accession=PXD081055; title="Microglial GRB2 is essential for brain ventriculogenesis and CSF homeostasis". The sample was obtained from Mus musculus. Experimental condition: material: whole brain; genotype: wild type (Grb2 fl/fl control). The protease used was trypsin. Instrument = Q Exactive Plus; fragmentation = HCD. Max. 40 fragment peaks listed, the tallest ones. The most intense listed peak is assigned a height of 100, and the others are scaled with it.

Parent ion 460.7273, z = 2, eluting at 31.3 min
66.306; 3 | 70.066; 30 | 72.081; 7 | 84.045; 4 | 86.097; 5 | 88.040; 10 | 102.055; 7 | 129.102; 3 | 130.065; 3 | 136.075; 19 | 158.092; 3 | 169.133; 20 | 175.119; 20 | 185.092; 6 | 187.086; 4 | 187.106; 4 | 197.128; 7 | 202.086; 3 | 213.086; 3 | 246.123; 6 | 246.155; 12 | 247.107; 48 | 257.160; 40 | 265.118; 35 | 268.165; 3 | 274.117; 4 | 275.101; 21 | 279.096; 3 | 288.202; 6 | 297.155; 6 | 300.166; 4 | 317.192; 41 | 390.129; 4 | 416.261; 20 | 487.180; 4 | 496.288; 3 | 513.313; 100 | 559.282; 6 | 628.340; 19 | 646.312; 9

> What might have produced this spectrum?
{"EYDPVAAR": "confident, 99%"}

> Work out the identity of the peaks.
imm(P) (70.066), imm(V) (72.081), imm(E-H2O) (84.045), imm(D) (88.040), a1 (102.055), imm(Y) (136.075), y1-NH3 (158.092), internal PV-CO (169.133), y1 (175.119), internal DP-CO (185.092), internal PV (197.128), internal DP (213.086), y2 (246.155), y5²⁺ (257.160), a2 (265.118), internal PVA (268.165), b2-H2O (275.101), internal YD (279.096), y3-NH3 (300.166), y3 (317.192), b3-H2O (390.129), y4 (416.261), b4-H2O (487.180), y5-NH3 (496.288), y5 (513.313), y6 (628.340)